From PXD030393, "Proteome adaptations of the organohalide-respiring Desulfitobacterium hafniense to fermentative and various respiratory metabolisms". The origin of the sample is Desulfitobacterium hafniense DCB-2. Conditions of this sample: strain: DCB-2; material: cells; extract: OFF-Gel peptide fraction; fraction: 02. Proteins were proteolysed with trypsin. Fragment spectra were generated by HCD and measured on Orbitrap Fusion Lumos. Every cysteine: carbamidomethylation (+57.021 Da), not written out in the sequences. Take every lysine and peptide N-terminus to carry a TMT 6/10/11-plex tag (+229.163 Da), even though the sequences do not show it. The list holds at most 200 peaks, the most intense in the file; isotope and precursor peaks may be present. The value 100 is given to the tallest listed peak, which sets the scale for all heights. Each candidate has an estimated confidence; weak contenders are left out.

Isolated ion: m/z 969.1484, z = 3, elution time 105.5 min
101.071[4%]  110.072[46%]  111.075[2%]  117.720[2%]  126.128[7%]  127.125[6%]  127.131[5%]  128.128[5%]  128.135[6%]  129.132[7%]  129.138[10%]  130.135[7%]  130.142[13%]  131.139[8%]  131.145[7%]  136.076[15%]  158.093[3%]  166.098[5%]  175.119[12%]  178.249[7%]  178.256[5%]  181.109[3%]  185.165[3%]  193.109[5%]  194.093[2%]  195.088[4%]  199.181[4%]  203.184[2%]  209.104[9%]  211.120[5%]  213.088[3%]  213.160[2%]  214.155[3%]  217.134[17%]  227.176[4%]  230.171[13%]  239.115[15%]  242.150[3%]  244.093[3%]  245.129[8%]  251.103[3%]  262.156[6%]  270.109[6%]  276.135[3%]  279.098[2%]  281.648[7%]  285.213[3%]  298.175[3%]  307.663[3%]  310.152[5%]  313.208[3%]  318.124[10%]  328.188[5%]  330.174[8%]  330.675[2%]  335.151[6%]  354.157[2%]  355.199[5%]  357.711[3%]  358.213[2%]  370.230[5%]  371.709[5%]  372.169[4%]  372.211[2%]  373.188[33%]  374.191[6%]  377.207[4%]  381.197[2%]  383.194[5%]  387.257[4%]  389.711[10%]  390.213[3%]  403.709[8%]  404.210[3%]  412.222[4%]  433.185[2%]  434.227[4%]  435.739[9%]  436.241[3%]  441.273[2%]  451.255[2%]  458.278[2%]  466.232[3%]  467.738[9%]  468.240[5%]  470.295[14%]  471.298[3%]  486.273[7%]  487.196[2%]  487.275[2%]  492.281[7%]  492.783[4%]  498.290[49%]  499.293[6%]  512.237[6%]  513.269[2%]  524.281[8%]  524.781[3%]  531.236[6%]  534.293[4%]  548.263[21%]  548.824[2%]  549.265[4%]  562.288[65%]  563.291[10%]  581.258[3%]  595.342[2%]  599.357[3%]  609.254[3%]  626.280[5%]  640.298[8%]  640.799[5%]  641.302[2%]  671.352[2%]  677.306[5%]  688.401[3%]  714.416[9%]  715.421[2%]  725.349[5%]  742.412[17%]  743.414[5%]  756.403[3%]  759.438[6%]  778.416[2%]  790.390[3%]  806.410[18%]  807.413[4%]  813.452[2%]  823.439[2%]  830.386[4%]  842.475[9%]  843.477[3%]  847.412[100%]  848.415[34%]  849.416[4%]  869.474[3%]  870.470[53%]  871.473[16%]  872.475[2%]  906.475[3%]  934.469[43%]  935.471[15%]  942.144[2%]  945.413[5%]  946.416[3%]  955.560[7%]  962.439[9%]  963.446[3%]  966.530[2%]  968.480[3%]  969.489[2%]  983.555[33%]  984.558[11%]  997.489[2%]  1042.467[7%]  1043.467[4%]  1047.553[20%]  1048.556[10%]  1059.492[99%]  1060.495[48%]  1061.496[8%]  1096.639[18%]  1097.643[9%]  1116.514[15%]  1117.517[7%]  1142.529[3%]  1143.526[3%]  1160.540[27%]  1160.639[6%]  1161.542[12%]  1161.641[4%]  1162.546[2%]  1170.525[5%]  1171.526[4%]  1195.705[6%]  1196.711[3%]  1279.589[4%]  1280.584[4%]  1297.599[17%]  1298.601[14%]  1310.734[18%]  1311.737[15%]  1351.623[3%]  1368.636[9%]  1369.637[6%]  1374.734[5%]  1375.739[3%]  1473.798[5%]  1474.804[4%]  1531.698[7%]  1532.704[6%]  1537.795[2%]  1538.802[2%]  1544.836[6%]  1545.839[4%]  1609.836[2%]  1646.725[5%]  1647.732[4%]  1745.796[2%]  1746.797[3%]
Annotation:
* 175.119 = y1
* 335.151 = y2
* 548.263 = y4
* 677.306 = y5
* 790.390 = y6
* 847.412 = y7
* 962.439 = y8
* 1059.492 = y9
* 1160.540 = y10
* 1297.599 = y11
* 1368.636 = y12
* 1531.698 = y13
* 1646.725 = y14
* 1745.796 = y15
* 377.207 = b1
* 434.227 = b2
* 562.288 = b3
* 806.410 = b5
* 934.469 = b6
* 1047.553 = b7
* 1160.639 = b8
* 1374.734 = b10
* 1537.795 = b11
* 158.093 = y1-NH3
* 318.124 = y2-NH3
* 531.236 = y4-NH3
* 830.386 = y7-NH3
* 945.413 = y8-NH3
* 1042.467 = y9-NH3
* 1142.529 = y10-H2O
* 1279.589 = y11-H2O
* 1280.584 = y11-NH3
* 640.298 = y11-H2O^2
* 370.230 = b2-CH4SO
* 498.290 = b3-CH4SO
* 595.342 = b4-CH4SO
* 742.412 = b5-CH4SO
* 870.470 = b6-CH4SO
* 983.555 = b7-CH4SO
* 1096.639 = b8-CH4SO
* 1195.705 = b9-CH4SO
* 1310.734 = b10-CH4SO
* 1473.798 = b11-CH4SO
* 1544.836 = b12-CH4SO
* 534.293 = a3
* 778.416 = a5
* 906.475 = a6
* 181.109 = internal AH-CO
* 185.165 = internal IV-CO
* 199.181 = internal II-CO
* 209.104 = internal AH
* 211.120 = internal HT-CO
* 213.088 = internal PD
* 213.160 = internal IV
* 214.155 = internal QI-CO
* 217.134 = internal PF-CO
* 227.176 = internal II
* 239.115 = internal HT
* 242.150 = internal QI
* 244.093 = internal EN
* 245.129 = internal PF
* 251.103 = internal DY-CO
* 270.109 = internal PDG
* 276.135 = internal FQ
* 279.098 = internal DY
* 310.152 = internal AHT
* 328.188 = internal IVD
* 372.169 = internal YAH
* 373.188 = internal QPF
* 383.194 = internal PDGL
* 441.273 = internal IIVD
* 486.273 = internal PFQI
* 487.196 = internal DYAH
* 512.237 = internal PDGLE
* 599.357 = internal PFQII
* 626.280 = internal PDGLEN
* 101.071 = Imm-Q
* 110.072 = Imm-H
* 136.076 = Imm-Y
* 230.171 = intact tag
* 126.128 = reporter ion
* 127.125 = reporter ion
* 127.131 = reporter ion
* 128.128 = reporter ion
* 128.135 = reporter ion
* 129.132 = reporter ion
* 129.138 = reporter ion
* 130.135 = reporter ion
* 130.142 = reporter ion
* 131.139 = reporter ion
* 131.145 = reporter ion
* 111.075 = Imm-H 13C
* 374.191 = internal QPF 13C
* 487.275 = internal PFQI 13C
* 499.293 = b3-CH4SO 13C
* 549.265 = y4 13C
* 563.291 = b3 13C
* 640.799 = y11-H2O^2 13C
* 641.302 = y11-H2O^2 13C2
* 743.414 = b5-CH4SO 13C
* 807.413 = b5 13C
* 848.415 = y7 13C
* 849.416 = y7 13C2
* 871.473 = b6-CH4SO 13C
* 872.475 = b6-CH4SO 13C2
* 935.471 = b6 13C
* 946.416 = y8-NH3 13C
* 963.446 = y8 13C
* 984.558 = b7-CH4SO 13C
* 1043.467 = y9-NH3 13C
* 1048.556 = b7 13C
* 1060.495 = y9 13C
* 1061.496 = y9 13C2
* 1097.643 = b8-CH4SO 13C
* 1143.526 = y10-H2O 13C
* 1161.542 = y10 13C
* 1161.641 = b8 13C
* 1162.546 = y10 13C2
* 1196.711 = b9-CH4SO 13C
* 1298.601 = y11 13C
* 1311.737 = b10-CH4SO 13C
* 1369.637 = y12 13C
* 1375.739 = b10 13C
* 1474.804 = b11-CH4SO 13C
* 1532.704 = y13 13C
* 1538.802 = b11 13C
* 1545.839 = b12-CH4SO 13C
* 1647.732 = y14 13C
* 1746.797 = y15 13C
Leading candidate: M[+15.9949]GQPFQIIVDYAHTPDGLENVCR, probability 0.99
Formula: C124[13C]4H198N33[15N]O39S2 | Calculated monoisotopic mass: 2904.4101 Da | Error: +4.6 ppm | Matched intensity: 82% | Bonds covered: 20 of 22 | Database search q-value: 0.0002 | Protein's organism: Desulfitobacterium hafniense | Neutral mass: 2904.423 Da